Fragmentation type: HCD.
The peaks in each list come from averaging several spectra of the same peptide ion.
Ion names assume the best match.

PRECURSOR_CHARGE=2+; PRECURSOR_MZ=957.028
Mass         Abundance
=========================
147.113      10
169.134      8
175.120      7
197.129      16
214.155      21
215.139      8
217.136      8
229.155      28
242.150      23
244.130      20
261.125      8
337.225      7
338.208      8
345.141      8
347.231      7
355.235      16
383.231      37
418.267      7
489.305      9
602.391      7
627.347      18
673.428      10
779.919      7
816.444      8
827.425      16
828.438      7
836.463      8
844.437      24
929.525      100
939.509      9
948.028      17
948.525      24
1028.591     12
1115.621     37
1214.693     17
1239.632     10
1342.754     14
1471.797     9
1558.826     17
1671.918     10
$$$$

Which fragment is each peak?
147.113 y1+; 347.231 y3+; 418.267 y4+; 489.305 y5+; 602.391 y6+; 673.428 y7+; 1028.591 y10+; 1115.621 y11+; 1214.693 y12+; 1342.754 y13+; 1471.797 y14+; 1558.826 y15+; 779.919 y15++; 1671.918 y16+; 836.463 y16++; 242.150 b2+; 355.235 b3+; 337.225 b3-H2O+; 338.208 b3-NH3+; 214.155 a2+; 948.028 p-H2O++; 948.525 p-NH3++; 345.141 SEQ internal

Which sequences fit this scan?
QLLSEQVSAFHALAASLK
P(correct): 99%
Lower-ranked matches: none in contention

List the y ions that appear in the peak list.
y1, y3, y4, y5, y6, y7, y10, y11, y12, y13, y14, y15 and y16.

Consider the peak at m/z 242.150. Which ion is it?
Peak at m/z 242.150, assigned b2+: the first 2 residues (QL), charge 1+.